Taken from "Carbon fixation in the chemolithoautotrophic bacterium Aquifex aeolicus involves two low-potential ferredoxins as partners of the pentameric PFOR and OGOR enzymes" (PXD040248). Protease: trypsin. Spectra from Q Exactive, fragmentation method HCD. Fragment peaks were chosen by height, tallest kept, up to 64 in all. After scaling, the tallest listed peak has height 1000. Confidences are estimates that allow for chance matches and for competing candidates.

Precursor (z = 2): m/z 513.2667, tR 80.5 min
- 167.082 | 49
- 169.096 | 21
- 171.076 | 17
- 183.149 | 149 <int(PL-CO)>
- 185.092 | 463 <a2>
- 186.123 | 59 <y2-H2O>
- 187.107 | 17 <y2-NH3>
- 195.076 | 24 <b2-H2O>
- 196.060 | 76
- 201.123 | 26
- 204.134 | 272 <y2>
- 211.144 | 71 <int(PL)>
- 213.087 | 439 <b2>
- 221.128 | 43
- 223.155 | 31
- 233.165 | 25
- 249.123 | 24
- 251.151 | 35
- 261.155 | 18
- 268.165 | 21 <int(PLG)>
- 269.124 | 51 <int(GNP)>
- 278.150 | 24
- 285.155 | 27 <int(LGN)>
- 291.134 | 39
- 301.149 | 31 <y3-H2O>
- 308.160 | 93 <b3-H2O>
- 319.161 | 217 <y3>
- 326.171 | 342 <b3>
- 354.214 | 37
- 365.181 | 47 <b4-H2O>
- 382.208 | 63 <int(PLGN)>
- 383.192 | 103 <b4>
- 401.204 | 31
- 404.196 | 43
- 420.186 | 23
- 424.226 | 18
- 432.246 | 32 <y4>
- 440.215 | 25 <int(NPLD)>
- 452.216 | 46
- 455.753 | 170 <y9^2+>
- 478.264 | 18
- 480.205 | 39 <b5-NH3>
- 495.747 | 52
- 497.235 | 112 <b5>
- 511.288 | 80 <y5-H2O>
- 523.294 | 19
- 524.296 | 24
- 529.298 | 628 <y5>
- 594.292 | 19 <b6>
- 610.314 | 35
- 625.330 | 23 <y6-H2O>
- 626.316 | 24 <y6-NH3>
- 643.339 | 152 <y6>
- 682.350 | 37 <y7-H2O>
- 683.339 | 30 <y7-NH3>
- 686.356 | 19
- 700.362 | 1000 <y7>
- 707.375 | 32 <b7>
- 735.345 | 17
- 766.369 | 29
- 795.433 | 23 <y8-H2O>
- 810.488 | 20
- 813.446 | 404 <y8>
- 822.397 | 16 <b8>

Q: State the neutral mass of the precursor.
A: 1024.519 Da, found by subtracting 1.00728 from the m/z and multiplying the difference by 2.

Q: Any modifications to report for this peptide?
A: No, none.

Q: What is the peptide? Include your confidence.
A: DPLGNPLDGK
Conf.: 99%
Alternative assignments: n/a